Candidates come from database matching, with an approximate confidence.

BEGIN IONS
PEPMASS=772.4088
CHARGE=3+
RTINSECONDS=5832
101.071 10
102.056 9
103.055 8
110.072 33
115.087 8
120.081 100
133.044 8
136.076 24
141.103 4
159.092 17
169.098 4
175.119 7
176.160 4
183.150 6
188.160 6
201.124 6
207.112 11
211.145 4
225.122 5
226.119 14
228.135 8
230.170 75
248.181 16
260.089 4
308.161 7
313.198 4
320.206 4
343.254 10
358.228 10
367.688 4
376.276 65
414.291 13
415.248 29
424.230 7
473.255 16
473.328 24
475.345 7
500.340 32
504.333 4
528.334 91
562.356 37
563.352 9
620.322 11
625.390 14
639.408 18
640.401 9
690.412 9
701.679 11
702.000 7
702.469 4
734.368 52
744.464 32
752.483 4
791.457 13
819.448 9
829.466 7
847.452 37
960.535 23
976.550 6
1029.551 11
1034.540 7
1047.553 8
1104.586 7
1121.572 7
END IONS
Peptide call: [+229.1629]-DQFNLISFSGDATQWK[+229.1629]
ID confidence: 99%
Also possible: -
Molecular formula: C100[13C]8H161N23[15N]2O31
Mass error: +2.0 ppm
Share of listed intensity explained: 47%
Bond coverage: 12 of 15
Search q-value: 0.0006
Organism: Felis catus
Observed mass: 2314.205 Da
Peak assignments:
101.071	immonium Q
120.081	immonium F
159.092	immonium W
230.170	intact tag
260.089	int. SGD
376.276	y1
473.255	b2
562.356	y2
620.322	b3
690.412	y3
734.368	b4
791.457	y4
847.452	b5
960.535	b6
1029.551	b7-H2O
1034.540	y7
1047.553	b7
1121.572	y8

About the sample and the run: Organism: Felis catus. Recorded for this sample: material: serum. Peptides were generated by digestion with trypsin. MS used: Q Exactive.